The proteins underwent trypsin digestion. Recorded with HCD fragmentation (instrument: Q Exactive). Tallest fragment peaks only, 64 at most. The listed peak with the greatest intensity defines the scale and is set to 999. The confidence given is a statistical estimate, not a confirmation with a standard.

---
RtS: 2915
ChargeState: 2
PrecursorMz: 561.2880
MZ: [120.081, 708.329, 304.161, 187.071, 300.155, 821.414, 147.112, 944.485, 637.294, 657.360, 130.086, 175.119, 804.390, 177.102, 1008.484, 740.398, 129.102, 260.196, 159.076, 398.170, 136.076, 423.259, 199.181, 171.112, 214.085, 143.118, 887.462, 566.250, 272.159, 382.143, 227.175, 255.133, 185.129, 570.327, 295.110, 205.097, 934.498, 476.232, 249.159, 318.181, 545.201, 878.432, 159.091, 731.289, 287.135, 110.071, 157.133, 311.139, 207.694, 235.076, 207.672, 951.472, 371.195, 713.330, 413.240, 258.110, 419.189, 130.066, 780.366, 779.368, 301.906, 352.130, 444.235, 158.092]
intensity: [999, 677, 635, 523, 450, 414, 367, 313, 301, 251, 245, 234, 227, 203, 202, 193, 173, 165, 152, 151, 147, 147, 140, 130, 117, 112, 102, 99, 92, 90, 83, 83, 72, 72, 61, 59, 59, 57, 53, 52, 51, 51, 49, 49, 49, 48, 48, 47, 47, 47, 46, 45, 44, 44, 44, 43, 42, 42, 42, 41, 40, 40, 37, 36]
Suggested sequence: LGFM(+15.99)SFYIK (99%)
Modifications: oxidation on M4; Elemental formula: C55H80N10O13S; Explained intensity: 44%; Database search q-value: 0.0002; Measured neutral mass: 1120.561 Da; Residues whose order the peaks leave open: none
Peak annotations:
| m/z | ion |
|---|---|
| 147.11 | y1 |
| 260.20 | y2 |
| 423.26 | y3 |
| 570.33 | y4 |
| 657.36 | y5 |
| 804.39 | y6 |
| 476.23 | y7²⁺ |
| 1008.48 | y8 |
| 171.11 | b2 |
| 318.18 | b3 |
| 129.10 | y1-H2O |
| 130.09 | y1-NH3 |
| 740.40 | y6-CH4SO |
| 887.46 | y7-CH4SO |
| 444.24 | y7-CH4SO²⁺ |
| 944.49 | y8-CH4SO |
| 143.12 | a2 |
| 352.13 | internal-GFM(+15.99) |
| 382.14 | internal-FM(+15.99)S |
| 398.17 | internal-SFY |
| 545.20 | internal-M(+15.99)SFY |
| 120.08 | Imm-F |
| 136.08 | Imm-Y |